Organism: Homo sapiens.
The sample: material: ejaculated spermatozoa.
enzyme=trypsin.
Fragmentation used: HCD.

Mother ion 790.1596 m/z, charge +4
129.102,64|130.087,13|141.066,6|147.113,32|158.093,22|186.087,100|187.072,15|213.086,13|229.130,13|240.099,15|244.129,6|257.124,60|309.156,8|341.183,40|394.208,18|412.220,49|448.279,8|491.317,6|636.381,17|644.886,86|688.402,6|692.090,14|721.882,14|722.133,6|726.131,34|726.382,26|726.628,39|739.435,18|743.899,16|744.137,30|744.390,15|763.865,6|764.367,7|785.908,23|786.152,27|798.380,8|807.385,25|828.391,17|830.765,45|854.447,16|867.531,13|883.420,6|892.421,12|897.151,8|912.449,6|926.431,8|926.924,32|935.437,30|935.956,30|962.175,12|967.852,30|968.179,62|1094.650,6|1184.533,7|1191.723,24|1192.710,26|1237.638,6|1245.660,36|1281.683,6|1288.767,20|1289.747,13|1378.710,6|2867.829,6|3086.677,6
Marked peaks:
147.113,y1
448.279,y4
739.435,y6
867.531,y7
1094.650,y9
1191.723,y10
1288.767,y11
644.886,y11 2+
688.402,y12 2+
1245.660,y24 2+
830.765,y24 3+
854.447,y25 3+
897.151,y26 3+
967.852,y28 3+
726.131,y28 4+
186.087,b2
257.124,b3
935.437,b20 2+
764.367,b24 3+
129.102,y1-H2O
130.087,y1-NH3
636.381,y11-NH3 2+
240.099,b3-NH3
892.421,b10-NH3
883.420,b19-NH3 2+
926.431,b20-H2O 2+
926.924,b20-NH3 2+
158.093,a2
229.130,a3
785.908,precursor-NH3 4+
213.086,PD internal
244.129,DK internal
309.156,PPN internal
341.183,PDK internal
412.220,APDK internal
726.382,y28 4+ M+1
726.628,y28 4+ M+2
786.152,precursor-NH3 4+ M+1
968.179,y28 3+ M+1
Candidate peptides:
1. NAAPDKAPGSGDRVSGSSQSPPNLKYKSTLK [very likely, 90%]
PTMs: none
Chemical formula: C134H221N41O47
Calculated monoisotopic mass: 3156.6164 Da
Error: -2.2 ppm
Cleavages seen: 13 of 30
Measured neutral mass: 3156.609 Da